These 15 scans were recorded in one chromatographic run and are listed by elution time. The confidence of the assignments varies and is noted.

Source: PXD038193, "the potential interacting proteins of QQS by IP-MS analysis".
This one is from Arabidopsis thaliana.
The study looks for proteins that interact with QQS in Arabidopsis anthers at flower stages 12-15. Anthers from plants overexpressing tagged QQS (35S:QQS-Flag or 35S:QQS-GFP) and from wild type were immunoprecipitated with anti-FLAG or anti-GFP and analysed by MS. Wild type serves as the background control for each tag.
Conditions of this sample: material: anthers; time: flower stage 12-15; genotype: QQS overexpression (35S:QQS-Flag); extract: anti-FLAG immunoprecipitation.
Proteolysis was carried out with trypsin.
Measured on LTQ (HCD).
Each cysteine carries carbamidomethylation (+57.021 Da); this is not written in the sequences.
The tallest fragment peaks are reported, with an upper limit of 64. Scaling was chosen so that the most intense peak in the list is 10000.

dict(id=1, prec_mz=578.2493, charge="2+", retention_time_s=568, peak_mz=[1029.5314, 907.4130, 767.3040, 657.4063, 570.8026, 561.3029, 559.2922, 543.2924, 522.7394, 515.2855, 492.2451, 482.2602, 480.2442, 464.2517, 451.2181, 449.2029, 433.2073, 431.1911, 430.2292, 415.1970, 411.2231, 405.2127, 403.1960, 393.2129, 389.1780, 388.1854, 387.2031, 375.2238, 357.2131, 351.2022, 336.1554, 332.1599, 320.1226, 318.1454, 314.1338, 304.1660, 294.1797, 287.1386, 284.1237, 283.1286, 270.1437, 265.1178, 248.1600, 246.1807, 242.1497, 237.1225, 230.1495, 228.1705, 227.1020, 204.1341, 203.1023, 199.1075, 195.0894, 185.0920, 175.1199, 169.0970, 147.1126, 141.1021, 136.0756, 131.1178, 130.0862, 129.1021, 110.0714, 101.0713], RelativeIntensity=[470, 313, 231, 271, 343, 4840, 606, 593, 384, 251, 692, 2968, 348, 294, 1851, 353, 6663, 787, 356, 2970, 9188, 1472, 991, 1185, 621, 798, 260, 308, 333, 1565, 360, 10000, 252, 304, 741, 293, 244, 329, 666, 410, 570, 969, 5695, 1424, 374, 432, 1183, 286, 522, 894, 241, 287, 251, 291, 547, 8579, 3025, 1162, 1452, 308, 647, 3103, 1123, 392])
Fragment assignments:
* 147.1126 = y1 +K
* 767.3040 = y6
* 242.1497 = b2 +LQ
* 389.1780 = b3 +M(+15.99)
* 129.1021 = y1-H2O
* 130.0862 = y1-NH3
* 101.0713 = imm. Q
Ranked matches: {"LQM(+15.99)AEECMK": "80%"}

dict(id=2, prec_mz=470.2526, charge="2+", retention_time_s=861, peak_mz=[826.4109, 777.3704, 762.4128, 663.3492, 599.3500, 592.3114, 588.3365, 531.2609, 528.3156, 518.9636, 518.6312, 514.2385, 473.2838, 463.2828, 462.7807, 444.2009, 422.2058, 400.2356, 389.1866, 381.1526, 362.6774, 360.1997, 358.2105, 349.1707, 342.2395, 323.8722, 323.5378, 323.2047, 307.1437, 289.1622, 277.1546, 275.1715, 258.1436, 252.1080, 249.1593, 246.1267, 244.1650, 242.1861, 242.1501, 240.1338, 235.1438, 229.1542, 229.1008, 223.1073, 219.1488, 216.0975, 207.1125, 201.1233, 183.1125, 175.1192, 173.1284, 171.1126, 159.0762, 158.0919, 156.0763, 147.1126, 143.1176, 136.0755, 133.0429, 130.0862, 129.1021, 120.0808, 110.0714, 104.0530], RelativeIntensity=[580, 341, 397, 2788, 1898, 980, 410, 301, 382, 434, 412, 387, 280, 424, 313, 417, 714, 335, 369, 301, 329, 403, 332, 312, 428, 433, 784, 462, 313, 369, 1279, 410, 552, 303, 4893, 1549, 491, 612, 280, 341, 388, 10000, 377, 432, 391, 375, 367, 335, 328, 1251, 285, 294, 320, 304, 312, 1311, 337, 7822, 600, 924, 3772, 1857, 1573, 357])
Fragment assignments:
* 147.1126 = y1 +K
* 275.1715 = y2 +Q
* 422.2058 = y3 +M(+15.99)
* 592.3114 = y5 +GI
* 663.3492 = y6 +A
* 826.4109 = y7 +Y
* 277.1546 = b2 +LY
* 129.1021 = y1-H2O
* 130.0862 = y1-NH3
* 258.1436 = y2-NH3
* 358.2105 = y3-CH4SO
* 528.3156 = y5-CH4SO
* 599.3500 = y6-CH4SO
* 762.4128 = y7-CH4SO
* 249.1593 = a2
* 242.1501 = int. AGI
* 389.1866 = int. IM(+15.99)Q
* 104.0530 = imm. M
* 136.0755 = imm. Y
Ranked matches: {"LYAGIM(+15.99)QK": "99%"}
Elemental formula: C42H70N10O12S
Order not shown by the fragments: G4-I5

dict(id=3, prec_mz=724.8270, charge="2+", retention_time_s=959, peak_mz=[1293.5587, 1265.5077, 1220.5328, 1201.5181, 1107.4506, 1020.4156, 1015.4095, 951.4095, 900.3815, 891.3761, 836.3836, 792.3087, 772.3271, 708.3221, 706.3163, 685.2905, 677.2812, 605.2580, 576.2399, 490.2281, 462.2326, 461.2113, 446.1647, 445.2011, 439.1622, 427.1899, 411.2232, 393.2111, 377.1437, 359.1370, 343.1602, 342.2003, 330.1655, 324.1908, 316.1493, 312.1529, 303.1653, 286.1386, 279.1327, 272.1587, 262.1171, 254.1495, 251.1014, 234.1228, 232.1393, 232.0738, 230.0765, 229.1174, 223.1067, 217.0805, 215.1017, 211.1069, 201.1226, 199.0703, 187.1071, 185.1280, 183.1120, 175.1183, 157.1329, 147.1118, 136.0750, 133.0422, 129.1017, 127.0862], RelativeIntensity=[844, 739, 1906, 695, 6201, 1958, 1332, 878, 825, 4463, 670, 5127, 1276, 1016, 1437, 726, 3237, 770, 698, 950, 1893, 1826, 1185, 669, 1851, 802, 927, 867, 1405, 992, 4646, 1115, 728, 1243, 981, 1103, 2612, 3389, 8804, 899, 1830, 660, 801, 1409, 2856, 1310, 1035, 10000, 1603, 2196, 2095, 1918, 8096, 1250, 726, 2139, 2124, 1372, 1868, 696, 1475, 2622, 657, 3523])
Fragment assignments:
* 175.1183 = y1 +R
* 232.1393 = y2 +G
* 461.2113 = y4 +ND
* 576.2399 = y5 +D
* 677.2812 = y6 +T
* 792.3087 = y7 +D
* 891.3761 = y8 +V
* 1020.4156 = y9 +E
* 1107.4506 = y10 +S
* 1220.5328 = y11 +I
* 229.1174 = b2 +EV
* 342.2003 = b3 +I
* 211.1069 = b2-H2O
* 324.1908 = b3-H2O
* 411.2232 = b4-H2O
* 201.1226 = a2
* 187.1071 = int. VD-CO
* 199.0703 = int. SE-H2O
* 215.1017 = int. VD
* 217.0805 = int. SE
* 230.0765 = int. DN
* 312.1529 = int. ISE-H2O
* 316.1493 = int. SEV
* 330.1655 = int. ISE
Ranked matches: {"EVISEVDTDNDGR": "99%"}
Elemental formula: C57H93N17O27
Order not shown by the fragments: E1-V2, N10-D11

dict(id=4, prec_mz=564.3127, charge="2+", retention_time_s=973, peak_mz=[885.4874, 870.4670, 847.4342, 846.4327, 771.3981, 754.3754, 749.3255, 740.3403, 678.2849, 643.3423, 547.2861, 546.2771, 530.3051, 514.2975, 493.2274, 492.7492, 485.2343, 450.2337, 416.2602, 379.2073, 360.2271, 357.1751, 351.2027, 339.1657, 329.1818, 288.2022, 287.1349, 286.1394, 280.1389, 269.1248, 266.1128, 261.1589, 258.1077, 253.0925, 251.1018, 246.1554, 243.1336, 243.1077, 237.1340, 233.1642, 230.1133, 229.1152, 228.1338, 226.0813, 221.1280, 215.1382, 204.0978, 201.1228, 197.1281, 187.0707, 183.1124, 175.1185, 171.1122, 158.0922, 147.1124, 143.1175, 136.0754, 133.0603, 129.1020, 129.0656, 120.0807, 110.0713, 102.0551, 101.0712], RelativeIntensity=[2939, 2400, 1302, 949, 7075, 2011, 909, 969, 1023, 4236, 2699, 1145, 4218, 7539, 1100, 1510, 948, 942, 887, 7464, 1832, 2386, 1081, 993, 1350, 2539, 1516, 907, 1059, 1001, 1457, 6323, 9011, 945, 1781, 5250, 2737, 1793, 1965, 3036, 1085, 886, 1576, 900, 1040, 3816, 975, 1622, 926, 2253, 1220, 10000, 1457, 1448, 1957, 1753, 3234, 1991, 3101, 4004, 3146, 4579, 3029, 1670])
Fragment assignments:
* 175.1185 = y1 +R
* 246.1554 = y2 +A
* 416.2602 = y4 +AV
* 530.3051 = y5 +N
* 885.4874 = y8 +NQI
* 243.1336 = b2 +LE
* 357.1751 = b3 +N
* 485.2343 = b4 +Q
* 158.0922 = y1-NH3
* 339.1657 = b3-H2O
* 215.1382 = a2
* 329.1818 = a3
* 101.0712 = imm. Q
* 102.0551 = imm. E
Ranked matches: {"LENQINAVAR": "99%"}
Elemental formula: C47H82N16O16
Order not shown by the fragments: L1-E2, A7-V8

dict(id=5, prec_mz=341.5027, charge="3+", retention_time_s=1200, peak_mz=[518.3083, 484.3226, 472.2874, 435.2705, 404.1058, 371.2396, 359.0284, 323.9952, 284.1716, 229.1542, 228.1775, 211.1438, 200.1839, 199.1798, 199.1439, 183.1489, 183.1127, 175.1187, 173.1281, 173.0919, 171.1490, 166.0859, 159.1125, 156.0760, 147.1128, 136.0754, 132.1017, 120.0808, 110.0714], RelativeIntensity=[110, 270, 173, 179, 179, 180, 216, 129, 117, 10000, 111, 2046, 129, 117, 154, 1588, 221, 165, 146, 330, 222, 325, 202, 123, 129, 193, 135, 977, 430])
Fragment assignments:
* 147.1128 = y1 +K
* 284.1716 = y2 +H
* 173.0919 = a2
* 110.0714 = imm. H
* 120.0808 = imm. F
* 136.0754 = imm. Y
Ranked matches: {"AEFDYLHK": "90%"}
Elemental formula: C48H67N11O14
Order not shown by the fragments: A1-L6

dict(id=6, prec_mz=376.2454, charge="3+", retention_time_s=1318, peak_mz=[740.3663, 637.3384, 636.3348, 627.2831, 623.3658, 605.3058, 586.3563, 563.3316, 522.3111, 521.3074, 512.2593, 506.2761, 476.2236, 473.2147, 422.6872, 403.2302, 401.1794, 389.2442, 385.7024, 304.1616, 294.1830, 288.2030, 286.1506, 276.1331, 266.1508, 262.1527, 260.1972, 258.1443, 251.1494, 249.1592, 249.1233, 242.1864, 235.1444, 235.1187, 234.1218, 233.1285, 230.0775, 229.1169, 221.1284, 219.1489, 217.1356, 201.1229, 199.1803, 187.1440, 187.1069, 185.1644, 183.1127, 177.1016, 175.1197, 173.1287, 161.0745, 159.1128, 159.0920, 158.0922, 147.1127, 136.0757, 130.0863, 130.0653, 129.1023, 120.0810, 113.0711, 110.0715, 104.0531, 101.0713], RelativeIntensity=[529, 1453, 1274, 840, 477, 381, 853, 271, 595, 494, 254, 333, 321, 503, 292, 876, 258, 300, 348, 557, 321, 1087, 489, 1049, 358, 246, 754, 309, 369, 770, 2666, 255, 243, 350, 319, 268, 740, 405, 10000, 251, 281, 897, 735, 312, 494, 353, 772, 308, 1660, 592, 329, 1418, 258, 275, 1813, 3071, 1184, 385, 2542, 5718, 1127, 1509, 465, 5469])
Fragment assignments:
* 147.1127 = y1 +K
* 260.1972 = y2 +L
* 586.3563 = y5 +PQT
* 201.1229 = b2 +LS
* 129.1023 = y1-H2O
* 130.0863 = y1-NH3
* 242.1864 = y2-H2O
* 183.1127 = b2-H2O
* 173.1287 = a2
* 101.0713 = imm. Q
Ranked matches: {"LSVLKPQTLK": "90%"}
Elemental formula: C52H95N13O14
Order not shown by the fragments: L1-S2, V3-K5, P6-T8

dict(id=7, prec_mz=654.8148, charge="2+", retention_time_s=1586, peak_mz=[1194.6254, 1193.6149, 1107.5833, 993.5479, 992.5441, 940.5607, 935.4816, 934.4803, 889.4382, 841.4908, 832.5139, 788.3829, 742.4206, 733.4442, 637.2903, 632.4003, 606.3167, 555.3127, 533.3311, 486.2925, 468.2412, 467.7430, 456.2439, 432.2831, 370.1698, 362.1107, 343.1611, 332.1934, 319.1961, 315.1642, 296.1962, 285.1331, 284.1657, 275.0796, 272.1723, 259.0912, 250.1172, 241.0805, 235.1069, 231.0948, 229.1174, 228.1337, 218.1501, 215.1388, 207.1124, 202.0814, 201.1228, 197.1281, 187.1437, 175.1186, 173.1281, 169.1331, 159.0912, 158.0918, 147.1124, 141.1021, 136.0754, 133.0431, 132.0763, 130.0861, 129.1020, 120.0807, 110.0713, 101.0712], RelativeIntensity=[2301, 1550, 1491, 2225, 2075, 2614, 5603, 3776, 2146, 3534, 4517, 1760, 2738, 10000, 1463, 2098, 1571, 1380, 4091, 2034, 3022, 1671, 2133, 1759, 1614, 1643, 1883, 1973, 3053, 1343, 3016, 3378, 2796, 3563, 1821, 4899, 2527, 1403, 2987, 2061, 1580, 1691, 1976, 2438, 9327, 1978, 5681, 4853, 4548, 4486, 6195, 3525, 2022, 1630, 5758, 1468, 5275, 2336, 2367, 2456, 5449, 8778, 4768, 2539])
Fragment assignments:
* 147.1124 = y1 +K
* 788.3829 = y6
* 889.4382 = y7 +T
* 235.1069 = b2 +SF
* 129.1020 = y1-H2O
* 130.0861 = y1-NH3
* 207.1124 = a2
* 110.0713 = imm. H
* 120.0807 = imm. F
Ranked matches: {"SFNATFDEIHK": "90%"}
Elemental formula: C59H85N15O19
Order not shown by the fragments: S1-F2, N3-A4, F6-H10

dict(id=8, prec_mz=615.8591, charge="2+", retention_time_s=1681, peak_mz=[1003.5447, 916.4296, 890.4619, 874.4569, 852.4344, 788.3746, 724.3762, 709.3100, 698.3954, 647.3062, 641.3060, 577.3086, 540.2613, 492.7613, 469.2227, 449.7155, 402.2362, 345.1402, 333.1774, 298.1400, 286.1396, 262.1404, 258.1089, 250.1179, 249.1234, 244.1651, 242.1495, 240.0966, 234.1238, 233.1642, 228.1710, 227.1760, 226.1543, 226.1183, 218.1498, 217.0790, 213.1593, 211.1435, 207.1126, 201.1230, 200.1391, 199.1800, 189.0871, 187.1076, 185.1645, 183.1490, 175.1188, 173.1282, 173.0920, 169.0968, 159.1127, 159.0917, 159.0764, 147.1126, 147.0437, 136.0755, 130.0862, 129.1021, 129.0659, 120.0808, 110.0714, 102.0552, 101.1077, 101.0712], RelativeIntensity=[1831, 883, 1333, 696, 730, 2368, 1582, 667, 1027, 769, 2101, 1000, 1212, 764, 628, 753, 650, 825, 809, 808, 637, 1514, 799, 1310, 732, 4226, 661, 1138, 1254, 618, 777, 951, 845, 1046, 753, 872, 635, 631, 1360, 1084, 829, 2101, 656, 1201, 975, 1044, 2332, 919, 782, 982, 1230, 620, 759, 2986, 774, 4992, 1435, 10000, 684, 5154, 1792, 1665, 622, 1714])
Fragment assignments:
* 147.1126 = y1 +K
* 244.1651 = y2 +P
* 890.4619 = y7
* 1003.5447 = y8 +I
* 228.1710 = b2 +KV
* 129.1021 = y1-H2O
* 130.0862 = y1-NH3
* 226.1543 = y2-H2O
* 211.1435 = b2-NH3
* 101.1077 = a1
* 101.0712 = imm. Q
* 102.0552 = imm. E
* 120.0808 = imm. F
Ranked matches: {"KVIFQEELPK": "99%"}
Elemental formula: C58H95N13O16
Order not shown by the fragments: K1-V2, F4-L8
Probably mixed in: VSEQFTAM(+15.99)FR (2+, m/z 616.29): y1 175.1188, b2 187.1076, y3 469.2227, y4 540.2613, y5 641.3060, y6 788.3746, y7 916.4296

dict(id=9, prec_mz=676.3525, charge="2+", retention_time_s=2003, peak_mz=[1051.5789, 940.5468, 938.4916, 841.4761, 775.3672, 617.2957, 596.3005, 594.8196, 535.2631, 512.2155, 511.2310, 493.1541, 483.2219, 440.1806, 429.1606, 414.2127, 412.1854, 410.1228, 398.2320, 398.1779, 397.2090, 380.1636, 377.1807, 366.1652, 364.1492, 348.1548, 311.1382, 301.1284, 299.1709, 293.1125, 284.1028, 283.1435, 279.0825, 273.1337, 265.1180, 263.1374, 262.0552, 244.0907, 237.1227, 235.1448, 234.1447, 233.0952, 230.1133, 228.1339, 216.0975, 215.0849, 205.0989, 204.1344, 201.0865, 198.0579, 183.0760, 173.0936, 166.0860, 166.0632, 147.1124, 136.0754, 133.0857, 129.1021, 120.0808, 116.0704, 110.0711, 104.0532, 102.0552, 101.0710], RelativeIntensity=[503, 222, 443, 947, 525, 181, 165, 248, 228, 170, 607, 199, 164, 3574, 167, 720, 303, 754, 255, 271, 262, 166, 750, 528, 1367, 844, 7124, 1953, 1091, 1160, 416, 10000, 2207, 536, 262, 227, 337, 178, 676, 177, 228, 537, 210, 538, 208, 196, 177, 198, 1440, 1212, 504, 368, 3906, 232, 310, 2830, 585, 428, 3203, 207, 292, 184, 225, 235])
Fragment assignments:
* 147.1124 = y1 +K
* 204.1344 = y2 +G
* 938.4916 = y9
* 1051.5789 = y10 +L
* 594.8196 = y11 2+ +H
* 301.1284 = b2 +YH
* 414.2127 = b3 +L
* 129.1021 = y1-H2O
* 273.1337 = a2
* 110.0711 = imm. H
* 120.0808 = imm. F
* 136.0754 = imm. Y
Ranked matches: {"YHLGLTNFTTGK": "90%"}
Elemental formula: C62H94N16O18
Order not shown by the fragments: G4-T10

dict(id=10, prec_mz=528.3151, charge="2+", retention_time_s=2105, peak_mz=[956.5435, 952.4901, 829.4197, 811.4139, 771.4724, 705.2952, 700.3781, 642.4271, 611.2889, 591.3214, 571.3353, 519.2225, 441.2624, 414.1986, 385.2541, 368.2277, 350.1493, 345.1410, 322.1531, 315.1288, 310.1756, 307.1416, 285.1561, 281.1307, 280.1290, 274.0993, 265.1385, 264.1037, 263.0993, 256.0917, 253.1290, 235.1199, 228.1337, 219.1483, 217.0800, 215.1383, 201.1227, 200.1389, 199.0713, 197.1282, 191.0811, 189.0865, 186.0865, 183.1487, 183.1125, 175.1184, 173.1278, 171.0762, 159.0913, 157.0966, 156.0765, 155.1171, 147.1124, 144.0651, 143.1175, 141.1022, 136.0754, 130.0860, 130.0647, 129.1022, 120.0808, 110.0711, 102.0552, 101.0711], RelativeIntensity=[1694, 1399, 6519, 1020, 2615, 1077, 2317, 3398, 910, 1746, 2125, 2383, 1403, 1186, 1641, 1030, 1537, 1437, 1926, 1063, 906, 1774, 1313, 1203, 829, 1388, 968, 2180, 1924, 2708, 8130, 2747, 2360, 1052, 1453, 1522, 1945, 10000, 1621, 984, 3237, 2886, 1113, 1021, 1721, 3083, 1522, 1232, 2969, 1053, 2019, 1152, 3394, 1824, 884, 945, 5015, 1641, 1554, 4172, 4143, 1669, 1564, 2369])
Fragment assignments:
* 175.1184 = y1 +R
* 642.4271 = y6
* 771.4724 = y7 +E
* 956.5435 = y9 +GQ
* 157.0966 = b2 +VG
* 285.1561 = b3 +Q
* 414.1986 = b4 +E
* 441.2624 = y8-H2O 2+
* 129.1022 = a2
* 101.0711 = imm. Q
* 102.0552 = imm. E
Ranked matches: {"VGQEIGALLR": "90%"}
Elemental formula: C46H82N14O14
Order not shown by the fragments: I5-L9

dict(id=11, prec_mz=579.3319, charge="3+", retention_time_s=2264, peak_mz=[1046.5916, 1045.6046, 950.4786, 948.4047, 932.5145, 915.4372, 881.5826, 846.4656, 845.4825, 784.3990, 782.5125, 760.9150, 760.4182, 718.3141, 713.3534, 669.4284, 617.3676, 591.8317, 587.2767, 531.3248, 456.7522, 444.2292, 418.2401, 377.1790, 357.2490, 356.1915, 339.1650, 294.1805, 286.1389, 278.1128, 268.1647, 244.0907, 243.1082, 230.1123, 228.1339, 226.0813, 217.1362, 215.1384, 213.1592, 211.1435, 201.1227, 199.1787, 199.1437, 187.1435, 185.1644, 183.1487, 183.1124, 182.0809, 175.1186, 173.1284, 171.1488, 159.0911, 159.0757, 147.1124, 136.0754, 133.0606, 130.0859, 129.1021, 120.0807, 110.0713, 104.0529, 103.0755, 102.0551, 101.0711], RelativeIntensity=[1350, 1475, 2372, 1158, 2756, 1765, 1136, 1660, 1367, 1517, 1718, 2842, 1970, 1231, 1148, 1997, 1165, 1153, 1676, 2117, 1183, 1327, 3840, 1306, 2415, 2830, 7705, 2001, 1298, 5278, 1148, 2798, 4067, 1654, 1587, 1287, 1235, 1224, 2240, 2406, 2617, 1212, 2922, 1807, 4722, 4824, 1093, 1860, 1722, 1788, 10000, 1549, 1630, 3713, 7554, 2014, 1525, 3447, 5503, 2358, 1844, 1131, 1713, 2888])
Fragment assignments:
* 175.1186 = y1 +R
* 418.2401 = y4 +GVS
* 531.3248 = y5 +L
* 845.4825 = y9
* 932.5145 = y10 +S
* 1045.6046 = y11 +L
* 591.8317 = y12 2+ +H
* 199.1437 = b2 +VV
* 760.4182 = y15-H2O 2+
* 760.9150 = y15-NH3 2+
* 171.1488 = a2
* 356.1915 = int. QNI
* 101.0711 = imm. Q
* 110.0713 = imm. H
Ranked matches: {"VVQNIHLSGGSLLGVSR": "99%"}
Elemental formula: C75H130N24O23
Order not shown by the fragments: Q3-I5, G9-L12, G14-S16

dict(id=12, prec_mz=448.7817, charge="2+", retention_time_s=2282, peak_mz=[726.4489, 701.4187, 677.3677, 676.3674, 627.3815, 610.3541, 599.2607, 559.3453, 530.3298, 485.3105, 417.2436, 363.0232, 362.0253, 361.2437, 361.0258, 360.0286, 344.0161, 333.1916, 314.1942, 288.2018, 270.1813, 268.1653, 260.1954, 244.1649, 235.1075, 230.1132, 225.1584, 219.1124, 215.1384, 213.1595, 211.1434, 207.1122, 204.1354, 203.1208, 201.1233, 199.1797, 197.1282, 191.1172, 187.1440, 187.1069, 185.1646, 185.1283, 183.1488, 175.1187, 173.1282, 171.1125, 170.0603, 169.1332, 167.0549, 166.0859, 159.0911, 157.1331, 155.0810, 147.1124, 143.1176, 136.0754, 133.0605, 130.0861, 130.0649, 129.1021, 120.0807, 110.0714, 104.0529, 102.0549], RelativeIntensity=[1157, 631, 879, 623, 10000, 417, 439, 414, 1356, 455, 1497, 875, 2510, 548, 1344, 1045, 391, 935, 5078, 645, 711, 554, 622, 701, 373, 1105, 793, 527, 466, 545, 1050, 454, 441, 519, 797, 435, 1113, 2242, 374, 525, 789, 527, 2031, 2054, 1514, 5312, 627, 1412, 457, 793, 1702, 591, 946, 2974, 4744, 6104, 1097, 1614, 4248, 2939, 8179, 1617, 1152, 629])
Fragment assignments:
* 175.1187 = y1 +R
* 417.2436 = y3 +LE
* 530.3298 = y4 +L
* 627.3815 = y5 +P
* 314.1942 = y5 2+
* 726.4489 = y6 +V
* 171.1125 = b2 +GI
* 270.1813 = b3 +V
* 610.3541 = y5-NH3
* 143.1176 = a2
* 102.0549 = imm. E
Ranked matches: {"GIVPLLER": "95%"}
Elemental formula: C41H73N11O11
Order not shown by the fragments: G1-I2, L6-E7

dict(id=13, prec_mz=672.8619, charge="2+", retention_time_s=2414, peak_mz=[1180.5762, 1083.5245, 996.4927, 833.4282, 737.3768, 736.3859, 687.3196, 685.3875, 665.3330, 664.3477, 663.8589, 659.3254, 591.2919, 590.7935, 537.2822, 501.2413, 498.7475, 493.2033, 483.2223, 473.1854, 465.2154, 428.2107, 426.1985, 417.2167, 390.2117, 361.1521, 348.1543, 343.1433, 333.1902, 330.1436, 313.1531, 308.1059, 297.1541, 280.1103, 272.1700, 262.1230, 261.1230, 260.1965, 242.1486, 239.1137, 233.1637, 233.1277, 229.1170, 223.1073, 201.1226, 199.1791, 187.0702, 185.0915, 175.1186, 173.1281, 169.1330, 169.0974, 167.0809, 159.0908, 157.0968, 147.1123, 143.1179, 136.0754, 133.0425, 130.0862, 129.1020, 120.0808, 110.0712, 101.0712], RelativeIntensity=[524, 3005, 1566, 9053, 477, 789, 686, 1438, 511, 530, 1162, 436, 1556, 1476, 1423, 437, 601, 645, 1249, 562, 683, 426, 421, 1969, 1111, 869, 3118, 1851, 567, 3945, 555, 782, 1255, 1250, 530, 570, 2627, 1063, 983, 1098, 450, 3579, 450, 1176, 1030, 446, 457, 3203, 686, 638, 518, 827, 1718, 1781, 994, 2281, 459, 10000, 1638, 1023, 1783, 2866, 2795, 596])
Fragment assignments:
* 147.1123 = y1 +K
* 260.1965 = y2 +I
* 239.1137 = b2 +HT
* 129.1020 = y1-H2O
* 130.0862 = y1-NH3
* 1180.5762 = b11-H2O
* 590.7935 = b11-H2O 2+
* 663.8589 = p-H2O 2+
* 664.3477 = p-NH3 2+
* 110.0712 = imm. H
* 120.0808 = imm. F
* 591.2919 = b11-H2O 2+ 13C
Ranked matches: {"HTATLLEFGDIK": "90%"}
Elemental formula: C61H97N15O19
Order not shown by the fragments: H1-T2, A3-D10
Probably mixed in: YPSYPAQFGWK (2+, m/z 672.33): b2 261.1230, y2 333.1902, b3 348.1543, y3 390.2117, y4 537.2822, y7 833.4282, y8 996.4927, y9 1083.5245

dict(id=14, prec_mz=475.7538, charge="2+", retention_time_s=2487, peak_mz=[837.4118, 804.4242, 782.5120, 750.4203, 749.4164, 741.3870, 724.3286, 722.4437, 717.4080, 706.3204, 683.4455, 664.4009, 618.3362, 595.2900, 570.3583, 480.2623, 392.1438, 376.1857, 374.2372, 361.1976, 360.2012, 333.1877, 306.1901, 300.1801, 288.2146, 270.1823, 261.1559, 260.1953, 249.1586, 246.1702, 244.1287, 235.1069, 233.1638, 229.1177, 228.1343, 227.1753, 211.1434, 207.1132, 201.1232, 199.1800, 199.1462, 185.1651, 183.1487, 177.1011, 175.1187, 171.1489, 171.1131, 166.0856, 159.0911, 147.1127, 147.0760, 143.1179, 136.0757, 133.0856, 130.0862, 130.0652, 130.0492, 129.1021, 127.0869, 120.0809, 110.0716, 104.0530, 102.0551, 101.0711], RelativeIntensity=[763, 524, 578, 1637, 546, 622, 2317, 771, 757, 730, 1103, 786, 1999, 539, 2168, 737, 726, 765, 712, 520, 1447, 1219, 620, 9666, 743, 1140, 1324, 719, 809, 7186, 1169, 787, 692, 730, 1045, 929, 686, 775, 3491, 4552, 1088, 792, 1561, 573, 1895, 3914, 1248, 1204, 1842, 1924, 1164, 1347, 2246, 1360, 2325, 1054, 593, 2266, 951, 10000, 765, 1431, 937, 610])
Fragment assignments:
* 147.1127 = y1 +K
* 333.1877 = y2 +W
* 480.2623 = y3 +F
* 595.2900 = y4 +D
* 724.3286 = y5 +E
* 837.4118 = y6 +I
* 227.1753 = b2 +LI
* 129.1021 = y1-H2O
* 130.0862 = y1-NH3
* 706.3204 = y5-H2O
* 199.1800 = a2
* 392.1438 = int. EDF
* 102.0551 = imm. E
* 120.0809 = imm. F
* 159.0911 = imm. W
Ranked matches: {"LIEDFWK": "99%"}
Elemental formula: C47H67N9O12
Order not shown by the fragments: none

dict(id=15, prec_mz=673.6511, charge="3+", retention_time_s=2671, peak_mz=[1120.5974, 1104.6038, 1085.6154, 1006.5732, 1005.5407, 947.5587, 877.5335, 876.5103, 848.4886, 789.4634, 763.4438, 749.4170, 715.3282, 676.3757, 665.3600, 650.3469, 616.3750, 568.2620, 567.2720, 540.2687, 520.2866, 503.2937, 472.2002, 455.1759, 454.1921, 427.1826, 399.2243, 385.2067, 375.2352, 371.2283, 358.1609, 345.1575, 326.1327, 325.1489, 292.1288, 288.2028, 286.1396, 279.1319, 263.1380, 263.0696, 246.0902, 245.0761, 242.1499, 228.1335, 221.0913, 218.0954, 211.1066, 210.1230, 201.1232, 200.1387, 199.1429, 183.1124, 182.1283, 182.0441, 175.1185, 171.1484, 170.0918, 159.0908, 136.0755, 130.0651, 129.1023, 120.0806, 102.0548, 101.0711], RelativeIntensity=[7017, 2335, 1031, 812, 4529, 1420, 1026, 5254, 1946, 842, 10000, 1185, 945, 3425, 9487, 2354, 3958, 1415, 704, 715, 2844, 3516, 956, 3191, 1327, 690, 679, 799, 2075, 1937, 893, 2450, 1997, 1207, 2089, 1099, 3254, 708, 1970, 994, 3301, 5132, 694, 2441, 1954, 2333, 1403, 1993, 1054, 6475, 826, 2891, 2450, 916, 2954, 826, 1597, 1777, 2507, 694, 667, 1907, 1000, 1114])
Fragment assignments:
* 175.1185 = y1 +R
* 288.2028 = y2 +L
* 221.0913 = b2 +YG
* 292.1288 = b3 +A
* 102.0548 = imm. E
* 136.0755 = imm. Y
* 159.0908 = imm. W
Ranked matches: {"YGAIWTGDNTAEWEHLR": "90%"}
Elemental formula: C91H127N25O28
Order not shown by the fragments: Y1-G2, I4-H15
Probably mixed in: QVDEIFIQSIR (2+, m/z 674.37): b2 228.1335, y3 375.2352, b4 472.2002, y4 503.2937, y5 616.3750, y6 763.4438, y9 1120.5974